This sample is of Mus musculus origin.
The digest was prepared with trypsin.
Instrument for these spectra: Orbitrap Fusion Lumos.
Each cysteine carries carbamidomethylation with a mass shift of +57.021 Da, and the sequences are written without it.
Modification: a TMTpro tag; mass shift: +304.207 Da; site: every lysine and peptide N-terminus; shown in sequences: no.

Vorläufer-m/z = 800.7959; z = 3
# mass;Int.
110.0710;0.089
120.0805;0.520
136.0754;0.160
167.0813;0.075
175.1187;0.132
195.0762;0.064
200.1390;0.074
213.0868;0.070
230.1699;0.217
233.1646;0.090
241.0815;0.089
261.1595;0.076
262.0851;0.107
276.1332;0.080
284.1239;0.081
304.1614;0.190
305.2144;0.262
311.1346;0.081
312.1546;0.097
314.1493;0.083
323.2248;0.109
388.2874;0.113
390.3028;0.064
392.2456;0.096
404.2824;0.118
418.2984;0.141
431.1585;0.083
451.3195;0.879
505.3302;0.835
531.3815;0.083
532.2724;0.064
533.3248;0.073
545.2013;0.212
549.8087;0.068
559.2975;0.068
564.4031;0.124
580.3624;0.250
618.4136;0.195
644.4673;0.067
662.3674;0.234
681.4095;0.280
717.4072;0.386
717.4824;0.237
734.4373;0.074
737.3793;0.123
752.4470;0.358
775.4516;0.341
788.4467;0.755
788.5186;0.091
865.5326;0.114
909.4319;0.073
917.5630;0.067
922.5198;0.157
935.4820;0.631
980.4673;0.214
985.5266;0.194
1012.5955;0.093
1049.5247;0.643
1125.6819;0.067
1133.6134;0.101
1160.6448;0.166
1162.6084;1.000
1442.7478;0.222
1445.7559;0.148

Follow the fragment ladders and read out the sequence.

The precursor at m/z 800.7959, charge 3+, has a neutral mass of 2399.366 Da.

From the C-terminus, the y series, with water plus one proton (19.018) as its origin:
y1 451.3195: +432.3017 = K(+304.21)
y2 580.3624: +129.0429 = E
y3 681.4095: +101.0471 = T
y4 752.4470: +71.0375 = A
y5 865.5326: +113.0856 = L/I
y6 1012.5955: +147.0629 = F
y7 1125.6819: +113.0864 = L/I
Last y -> MH+ (whole peptide): 1274.69 = an unread stretch

b series, reading in from the N-terminus, initial value a proton (1.007):
b1 392.2456: +391.2383 = S with the terminal +304.21
b2 505.3302: +113.0846 = L/I
b4 717.4072: +212.0770 = maybe D + P; order not shown
b5 788.4467: +71.0395 = A
b6 935.4820: +147.0353 = M(+15.99)
b7 1049.5247: +114.0427 = N
b8 1162.6084: +113.0837 = L/I

b 1162.6084 plus y 1125.6819 differs from the neutral mass plus two protons by 113.09 = L/I

That gives SL{212.0770}AM[+15.9949]NLLLFLATEK; these steps do not settle the rest. Any L could be I.

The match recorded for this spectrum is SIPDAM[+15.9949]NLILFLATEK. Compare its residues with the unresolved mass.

212.0770 Da is PD, whose residues add up to 212.080.
The peptide's calculated mass is 2399.363 Da.

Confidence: high
Peak labels: 1162.6084 b8, 451.3195 y1, 505.3302 b2, 788.4467 b5, 1049.5247 b7, 935.4820 b6, 120.0805 imm(F), 717.4072 b4, 752.4470 y4, 681.4095 y3, 305.2144 intact tag, 580.3624 y2, 545.2013 int. PDAM[+15.9949]N, 985.5266 b7-CH4SO, 865.5326 y5, 262.0851 int. M[+15.9949]N, 392.2456 b1, 1012.5955 y6, 233.1646 int. LF-CO, 431.1585 int. PDAM[+15.9949], 284.1239 int. PDA, 261.1595 int. LF, 734.4373 y4-H2O, 213.0868 int. PD, 1125.6819 y7